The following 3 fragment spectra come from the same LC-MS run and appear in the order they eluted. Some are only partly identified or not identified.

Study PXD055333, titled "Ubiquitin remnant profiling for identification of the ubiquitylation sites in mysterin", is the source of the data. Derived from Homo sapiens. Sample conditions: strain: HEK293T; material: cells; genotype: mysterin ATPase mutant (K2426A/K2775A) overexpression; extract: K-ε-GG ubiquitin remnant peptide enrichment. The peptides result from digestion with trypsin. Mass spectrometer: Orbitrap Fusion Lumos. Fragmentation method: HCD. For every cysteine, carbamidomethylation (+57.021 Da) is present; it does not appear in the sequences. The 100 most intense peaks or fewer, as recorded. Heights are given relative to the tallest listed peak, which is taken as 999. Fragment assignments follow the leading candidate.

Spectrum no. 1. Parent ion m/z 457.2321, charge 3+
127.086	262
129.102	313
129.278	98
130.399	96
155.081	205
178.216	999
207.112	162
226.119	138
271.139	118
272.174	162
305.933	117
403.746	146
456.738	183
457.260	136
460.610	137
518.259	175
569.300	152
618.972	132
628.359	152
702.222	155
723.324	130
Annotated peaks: 272.174 = y2+ +PR, 628.359 = y4+ +K[GG]N, 155.081 = b2+ +GP, 226.119 = b3+ +A, 127.086 = a2+
ID: GPAASTQEK[GG]NPR
Confidence: 90%
Precursor error: -0.1 ppm; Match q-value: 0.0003

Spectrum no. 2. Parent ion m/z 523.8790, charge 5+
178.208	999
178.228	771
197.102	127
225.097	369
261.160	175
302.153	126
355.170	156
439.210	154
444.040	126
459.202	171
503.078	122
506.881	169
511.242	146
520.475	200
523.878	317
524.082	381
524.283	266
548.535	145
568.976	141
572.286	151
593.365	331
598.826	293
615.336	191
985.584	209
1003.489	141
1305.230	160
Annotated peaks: 985.584 = y8+, 225.097 = b2+ +SH, 459.202 = b4+ +AY, 572.286 = b5+ +I, 355.170 = b6++ +H, 511.242 = b13+++, 593.365 = y5-H2O+, 439.210 = b8-H2O++, 197.102 = a2+, 520.475 = precursor-NH3^5, 523.878 = precursor^5, 524.082 = precursor^5 iso1, 524.283 = precursor^5 iso2
ID: SHAYIHSVQFSHHVFLNLHTLK
Confidence: 90%
Precursor error: +1.1 ppm; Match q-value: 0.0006

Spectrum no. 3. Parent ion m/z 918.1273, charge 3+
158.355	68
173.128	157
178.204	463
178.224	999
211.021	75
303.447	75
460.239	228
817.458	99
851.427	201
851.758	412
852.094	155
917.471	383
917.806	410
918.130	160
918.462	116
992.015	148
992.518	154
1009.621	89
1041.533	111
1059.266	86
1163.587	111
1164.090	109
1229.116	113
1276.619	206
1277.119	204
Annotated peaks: 460.239 = y4+, 992.015 = y16++, 1041.533 = y17++ +V, 1163.587 = y19++ +ED, 1276.619 = y21++ +PE, 173.128 = a2+, 918.130 = precursor+++, 918.462 = precursor+++ iso1, 992.518 = y16++ iso1, 1164.090 = y19++ iso1, 1277.119 = y21++ iso1
ID: SLPEEDVAEIQHAEEFLIK[GG]PESK
Confidence: 60%
Lower-ranked matches: something unlisted (40%)